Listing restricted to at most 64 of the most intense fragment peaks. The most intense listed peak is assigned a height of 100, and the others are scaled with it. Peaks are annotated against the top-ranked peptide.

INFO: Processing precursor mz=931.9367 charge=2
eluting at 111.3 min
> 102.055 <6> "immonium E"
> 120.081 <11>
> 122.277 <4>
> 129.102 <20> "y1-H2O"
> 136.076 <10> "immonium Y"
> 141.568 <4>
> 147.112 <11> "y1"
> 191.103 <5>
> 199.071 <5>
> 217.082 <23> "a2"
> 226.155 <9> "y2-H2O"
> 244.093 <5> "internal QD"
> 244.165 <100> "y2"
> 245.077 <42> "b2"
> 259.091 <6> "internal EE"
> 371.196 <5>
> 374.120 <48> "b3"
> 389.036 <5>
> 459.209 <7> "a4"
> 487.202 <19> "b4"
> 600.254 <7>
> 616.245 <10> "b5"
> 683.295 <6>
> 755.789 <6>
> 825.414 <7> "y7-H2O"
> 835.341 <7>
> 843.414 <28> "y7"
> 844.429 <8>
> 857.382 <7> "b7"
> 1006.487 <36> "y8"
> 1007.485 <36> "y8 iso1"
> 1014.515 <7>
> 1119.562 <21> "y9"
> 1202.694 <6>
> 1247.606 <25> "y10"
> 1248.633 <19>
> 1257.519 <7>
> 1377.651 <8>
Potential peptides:
1. N[+0.9840]EELEQLYQDQEVPK | near certain, 99%
Mods: deamidation on N1
Molecular formula: C80H123N19O32
Monoisotopic mass: 1861.8582 Da
Precursor error: +0.4 ppm
Protein: Pyridoxine-5'-phosphate oxidase (PNPO, Q9NVS9)
Neutral mass: 1861.859 Da

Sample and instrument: The sample comes from Homo sapiens. Sample conditions: method: Q Exactive, LC-MS/MS. Digestion: trypsin. Tandem mass spectra were obtained by HCD.